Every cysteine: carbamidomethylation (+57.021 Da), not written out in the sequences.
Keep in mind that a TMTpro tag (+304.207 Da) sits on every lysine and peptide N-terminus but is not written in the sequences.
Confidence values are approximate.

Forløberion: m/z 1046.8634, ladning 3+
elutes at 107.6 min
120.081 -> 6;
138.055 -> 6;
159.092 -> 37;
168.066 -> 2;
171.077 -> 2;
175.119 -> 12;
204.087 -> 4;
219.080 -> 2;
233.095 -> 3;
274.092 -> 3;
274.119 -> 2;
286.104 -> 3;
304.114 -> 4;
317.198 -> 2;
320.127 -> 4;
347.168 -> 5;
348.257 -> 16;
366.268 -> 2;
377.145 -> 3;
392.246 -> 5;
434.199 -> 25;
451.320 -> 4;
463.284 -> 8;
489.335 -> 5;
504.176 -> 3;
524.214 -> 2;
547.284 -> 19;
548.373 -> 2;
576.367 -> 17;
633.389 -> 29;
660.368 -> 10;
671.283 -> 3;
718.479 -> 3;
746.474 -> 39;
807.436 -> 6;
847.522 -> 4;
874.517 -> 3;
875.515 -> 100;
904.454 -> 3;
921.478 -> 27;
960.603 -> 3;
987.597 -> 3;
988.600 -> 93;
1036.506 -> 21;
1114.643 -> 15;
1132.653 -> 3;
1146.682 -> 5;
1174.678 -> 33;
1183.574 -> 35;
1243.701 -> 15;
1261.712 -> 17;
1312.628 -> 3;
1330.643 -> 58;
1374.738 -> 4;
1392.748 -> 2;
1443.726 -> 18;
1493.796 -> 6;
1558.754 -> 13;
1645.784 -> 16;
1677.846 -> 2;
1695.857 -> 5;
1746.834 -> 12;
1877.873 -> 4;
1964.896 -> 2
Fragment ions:
175.119	y1 +R
347.168	y3 +GD
434.199	y4 +S
547.284	y5 +I
660.368	y6 +I
807.436	y7 +F
921.478	y8 +N
1036.506	y9 +D
1183.574	y10 +F
1330.643	y11 +F
1443.726	y12 +I
1558.754	y13 +D
1645.784	y14 +S
1746.834	y15 +T
1877.873	y16 +M
1964.896	y17 +S
392.246	b1 +S
463.284	b2 +A
576.367	b3 +I
633.389	b4 +G
746.474	b5 +L
875.515	b6 +E
988.600	b7 +L
1174.678	b8 +W
1261.712	b9 +S
1392.748	b10 +M
1493.796	b11 +T
1695.857	b13 +SD
904.454	y8-NH3
1312.628	y11-H2O
1243.701	b9-H2O
1374.738	b10-H2O
1677.846	b13-H2O
548.373	a3
718.479	a5
847.522	a6
960.603	a7
1146.682	a8
219.080	SM internal
233.095	MT internal
274.119	WS internal
286.104	TSD-H2O internal
304.114	TSD internal
320.127	SMT internal
377.145	FDN internal
524.214	FFDN internal
120.081	immonium F
159.092	immonium W
Match: SAIGLELWSMTSDIFFDNFIISGDR, probability 99%
Theoretical neutral mass: 3137.5704 Da; Mass error: -0.7 ppm; Intensity explained: 91%; Bonds covered: 23 of 24; Protein's organism: Rattus norvegicus; Residues whose order the peaks leave open: G23-D24

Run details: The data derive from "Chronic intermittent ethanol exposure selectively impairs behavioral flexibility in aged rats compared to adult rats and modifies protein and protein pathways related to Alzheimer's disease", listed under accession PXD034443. Material from Rattus norvegicus was analysed. Experimental condition: material: hippocampus; time: aged (70 weeks old at start); tmt mix: ethanol gavage and water gavage rats; fraction: 14. The digest was prepared with trypsin. Mass spectrometer: Q Exactive HF.